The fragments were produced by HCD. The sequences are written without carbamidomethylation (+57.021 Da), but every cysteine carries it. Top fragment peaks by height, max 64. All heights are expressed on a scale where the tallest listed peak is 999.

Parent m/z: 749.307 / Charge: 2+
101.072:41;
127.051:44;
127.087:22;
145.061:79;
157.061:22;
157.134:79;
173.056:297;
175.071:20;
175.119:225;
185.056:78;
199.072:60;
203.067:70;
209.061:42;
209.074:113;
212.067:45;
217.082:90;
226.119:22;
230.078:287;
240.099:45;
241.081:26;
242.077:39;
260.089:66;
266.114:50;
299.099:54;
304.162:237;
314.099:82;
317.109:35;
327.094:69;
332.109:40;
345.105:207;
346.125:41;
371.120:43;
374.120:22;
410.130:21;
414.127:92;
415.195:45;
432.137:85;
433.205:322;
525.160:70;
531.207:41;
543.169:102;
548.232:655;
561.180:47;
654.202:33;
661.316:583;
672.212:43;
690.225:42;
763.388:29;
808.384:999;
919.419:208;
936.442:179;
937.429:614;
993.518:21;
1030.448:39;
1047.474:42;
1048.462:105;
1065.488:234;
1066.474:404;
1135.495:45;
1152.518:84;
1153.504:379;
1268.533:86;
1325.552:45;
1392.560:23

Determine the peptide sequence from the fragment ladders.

Taking the precursor at m/z 749.307 with its charge of 2+, we get a neutral mass of 1496.599 Da.

y series from the C-terminal end, starting value H2O + H+ (19.018):
y1 175.119: +156.101 = R
y2 304.162: +129.043 = E
y3 433.205: +129.043 = E
y4 548.232: +115.027 = D
y5 661.316: +113.084 = L/I
y6 808.384: +147.068 = F
y7 937.429: +129.045 = tentatively E
y8 1066.474: +129.045 = E
y9 1153.504: +87.030 = S
y10 1268.533: +115.029 = D
y11 1325.552: +57.019 = G
Last y -> MH+ (whole peptide): 172.05 = a gap that may be D + G (this step gives no order)

The b ions, taken from the N-terminus, build up from a proton (1.007):
b2 173.056: +172.049 = a gap that may be D + G (this step gives no order)
b3 230.078: +57.022 = G
b4 345.105: +115.027 = D
b5 432.137: +87.032 = S
b6 561.180: +129.043 = E
b7 690.225: +129.045 = tentatively E

So far the sequence reads {172.049}GDSE{129.045}FLDEER, with masses in place of the unread parts. L stands for leucine or isoleucine, which have the same mass.

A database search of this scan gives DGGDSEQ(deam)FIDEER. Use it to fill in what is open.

DG weighs 172.048, for the gap of 172.049.
Q(deam) weighs 129.043, for the gap of 129.045.
Its calculated mass is 1496.590 Da, and the precursor gives 1496.599.

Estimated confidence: firm
Ion assignments: a2 145.061; b2 173.056; int. DS-28 175.071; y1 175.119; int. DS-18 185.056; int. SE-18 199.072; int. DS 203.067; b3-18 212.067; int. SE 217.082; b3 230.078; int. GDS-18 242.077; int. GDS 260.089; y2 304.162; int. DSE-18 314.099; a4 317.109; b4-18 327.094; int. DSE 332.109; b4 345.105; int. SEQ(deam) 346.125; int. DEE 374.120; b5-18 414.127; y3-18 415.195; b5 432.137; y3 433.205; y4-17 531.207; b6-18 543.169; y4 548.232; b6 561.180; y5 661.316; b7-18 672.212; b7 690.225; y6 808.384; y7-18 919.419; y7 937.429; y8-18 1048.462; y8 1066.474; y9-18 1135.495; y9 1153.504; y10 1268.533; y11 1325.552